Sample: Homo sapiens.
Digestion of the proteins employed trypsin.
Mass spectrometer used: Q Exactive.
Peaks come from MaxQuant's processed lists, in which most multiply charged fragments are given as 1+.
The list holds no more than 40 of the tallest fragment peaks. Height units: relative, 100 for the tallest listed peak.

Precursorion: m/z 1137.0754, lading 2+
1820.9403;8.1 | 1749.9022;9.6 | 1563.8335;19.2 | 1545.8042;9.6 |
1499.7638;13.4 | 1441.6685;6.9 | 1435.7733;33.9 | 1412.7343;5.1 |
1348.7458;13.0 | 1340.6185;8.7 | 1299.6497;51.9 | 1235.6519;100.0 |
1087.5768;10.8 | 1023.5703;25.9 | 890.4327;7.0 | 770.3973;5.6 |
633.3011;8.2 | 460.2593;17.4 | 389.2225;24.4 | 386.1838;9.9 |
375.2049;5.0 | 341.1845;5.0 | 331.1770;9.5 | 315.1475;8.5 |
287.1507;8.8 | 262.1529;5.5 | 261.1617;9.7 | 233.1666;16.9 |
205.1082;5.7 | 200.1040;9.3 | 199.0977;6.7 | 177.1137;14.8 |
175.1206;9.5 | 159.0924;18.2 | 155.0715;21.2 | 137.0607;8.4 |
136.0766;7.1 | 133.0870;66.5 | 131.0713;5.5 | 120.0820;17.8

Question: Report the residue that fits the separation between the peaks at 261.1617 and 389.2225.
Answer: The step is 128.0608; glutamine (Q) has residue mass 128.0586 and matches it.

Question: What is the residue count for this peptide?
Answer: The peptide has 19 residues.

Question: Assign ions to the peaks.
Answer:
ion	m/z
immonium F	120.08
immonium Y	136.08
immonium W	159.09
y1	175.12
a2	233.17
b2	261.16
QAW internal	386.18
b3	389.22
b4	460.26
y6	770.40
y9-CH4SO	1023.57
y9	1087.58
y11-CH4SO	1235.65
y11	1299.65
y12-CH4SO	1348.75
y12	1412.73
y13-CH4SO	1435.77
y13	1499.76
y14-CH4SO	1563.83
y15-CH4SO	1749.90
y16-CH4SO	1820.94

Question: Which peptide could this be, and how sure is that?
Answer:
  FIQAWQSLPDFGISYVM(+15.99)VR, high, 99%